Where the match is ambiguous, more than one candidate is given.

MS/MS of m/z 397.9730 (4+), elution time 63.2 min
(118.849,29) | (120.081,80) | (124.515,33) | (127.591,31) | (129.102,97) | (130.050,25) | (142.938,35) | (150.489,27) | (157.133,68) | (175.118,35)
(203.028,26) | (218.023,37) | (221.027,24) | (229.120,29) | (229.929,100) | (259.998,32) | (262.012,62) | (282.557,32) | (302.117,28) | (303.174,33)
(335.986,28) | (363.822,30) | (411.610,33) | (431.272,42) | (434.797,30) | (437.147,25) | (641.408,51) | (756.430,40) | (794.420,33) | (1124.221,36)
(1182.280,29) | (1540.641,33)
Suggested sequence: IDSELFKDPLKQR (confidence 99%)
Formula: C71H117N19O22
Share of listed intensity explained: 24%
Bond coverage: 6 of 12
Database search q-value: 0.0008
Protein match: Histone-lysine N-methyltransferase 2C (KMT2C, Q8NEZ4)
Protein positions: 1731-1743
Precursor neutral mass: 1587.863 Da
Residues whose order the peaks leave open: I1-D2, S3-K7, P9-L10
Fragment annotation:
  120.081 imm. F
  641.408 y5
  431.272 y3
  756.430 y6
  175.118 y1
  303.174 y2
  229.120 b2

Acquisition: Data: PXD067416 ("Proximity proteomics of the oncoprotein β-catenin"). The material is from Homo sapiens. Experimental condition: strain: HEK293T; material: cells, streptavidin pull-down of biotinylated proteins; treatment: biotin; dose: 500 µM biotin; time: 0.5 h biotin labelling; medium: DMEM with 10% fetal bovine serum. The peptides result from digestion with trypsin. Spectra were recorded on LTQ Orbitrap Velos using HCD fragmentation.